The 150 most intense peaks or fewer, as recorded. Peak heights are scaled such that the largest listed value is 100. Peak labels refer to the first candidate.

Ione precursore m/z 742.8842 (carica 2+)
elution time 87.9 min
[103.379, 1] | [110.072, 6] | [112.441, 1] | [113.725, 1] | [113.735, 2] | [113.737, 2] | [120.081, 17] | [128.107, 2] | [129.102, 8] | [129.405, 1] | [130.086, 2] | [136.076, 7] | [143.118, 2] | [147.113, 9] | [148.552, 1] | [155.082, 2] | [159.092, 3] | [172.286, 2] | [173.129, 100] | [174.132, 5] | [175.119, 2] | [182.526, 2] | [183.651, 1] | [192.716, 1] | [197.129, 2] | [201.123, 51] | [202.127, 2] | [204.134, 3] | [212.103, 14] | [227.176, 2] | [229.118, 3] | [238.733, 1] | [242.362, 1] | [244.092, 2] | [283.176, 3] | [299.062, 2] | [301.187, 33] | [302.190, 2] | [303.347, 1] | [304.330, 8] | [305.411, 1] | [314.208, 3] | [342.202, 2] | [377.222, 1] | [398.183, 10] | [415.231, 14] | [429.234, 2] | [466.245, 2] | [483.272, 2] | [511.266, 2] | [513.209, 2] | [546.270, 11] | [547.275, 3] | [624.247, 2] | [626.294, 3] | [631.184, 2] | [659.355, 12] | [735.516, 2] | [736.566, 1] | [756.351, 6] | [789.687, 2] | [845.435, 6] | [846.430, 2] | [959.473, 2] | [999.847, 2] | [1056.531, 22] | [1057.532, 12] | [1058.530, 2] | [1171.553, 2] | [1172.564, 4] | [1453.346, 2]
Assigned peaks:
* 129.102 = y1-H2O
* 130.086 = y1-NH3
* 147.113 = y1
* 155.082 = int PG
* 159.092 = Imm-W
* 173.129 = a2
* 174.132 = a2 iso1
* 201.123 = b2
* 202.127 = b2 iso1
* 204.134 = y2
* 212.103 = int PN
* 227.176 = int LL
* 229.118 = int LD
* 283.176 = y3-H2O
* 301.187 = y3
* 302.190 = y3 iso1
* 314.208 = b3
* 342.202 = int LLD
* 398.183 = int PNW
* 415.231 = y4
* 429.234 = b4
* 511.266 = int PNWI
* 513.209 = int DPNW
* 546.270 = y5
* 547.275 = y5 iso1
* 659.355 = y6
* 756.351 = int PNWIMN
* 845.435 = y7
* 959.473 = y8
* 1056.531 = y9
* 1057.532 = y9 iso1
* 1058.530 = y9 iso2
* 1171.553 = y10
Candidates:
  SLLDPNWIMNPGK - confident
PTMs: none

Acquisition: Proteins were digested with trypsin. Measurements were performed with Q Exactive as the instrument.